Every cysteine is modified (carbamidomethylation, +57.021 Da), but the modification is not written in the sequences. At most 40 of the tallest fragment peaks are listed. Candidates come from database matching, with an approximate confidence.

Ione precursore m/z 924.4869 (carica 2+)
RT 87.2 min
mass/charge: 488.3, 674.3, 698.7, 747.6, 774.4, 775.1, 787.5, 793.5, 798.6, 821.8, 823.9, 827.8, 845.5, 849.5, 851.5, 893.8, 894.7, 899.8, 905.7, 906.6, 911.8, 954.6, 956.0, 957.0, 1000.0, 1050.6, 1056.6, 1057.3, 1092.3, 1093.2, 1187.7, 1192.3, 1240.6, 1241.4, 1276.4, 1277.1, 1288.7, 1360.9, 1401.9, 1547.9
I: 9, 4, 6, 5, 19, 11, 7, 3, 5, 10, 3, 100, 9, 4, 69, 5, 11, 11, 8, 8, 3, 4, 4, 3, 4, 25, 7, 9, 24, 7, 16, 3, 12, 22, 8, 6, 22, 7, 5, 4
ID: VYALITHGVFSGDALER - 0.99
Modifications: none
Molecular formula: C84H130N22O25
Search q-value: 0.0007
Source protein: Ribose-phosphate pyrophosphokinase 5 (PRS5, Q12265)
Residues: 421-437
Protein's organism: Saccharomyces cerevisiae
Stretches of unproven order: V1-Y2, A3-L4, G8-V9, S11-D13, A14-R17
Matched peaks: y4 = 488.3, y7 = 747.6, y15++ = 793.5, b7 = 798.6, y8 = 894.7, b9 = 954.6, y10 = 1050.6, y11 = 1187.7, y12 = 1288.7, b13 = 1360.9, y13 = 1401.9

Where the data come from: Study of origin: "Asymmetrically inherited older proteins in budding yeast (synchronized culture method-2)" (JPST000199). Sample species: Saccharomyces cerevisiae. The sample: run type: fraction series; material: mother cells; time: one synchronized cell cycle from virgin G1 cells; fraction: 9. The digestion used trypsin. Tandem mass spectra were obtained on LTQ Orbitrap. The fragment scans are low resolution (about ±0.5 m/z).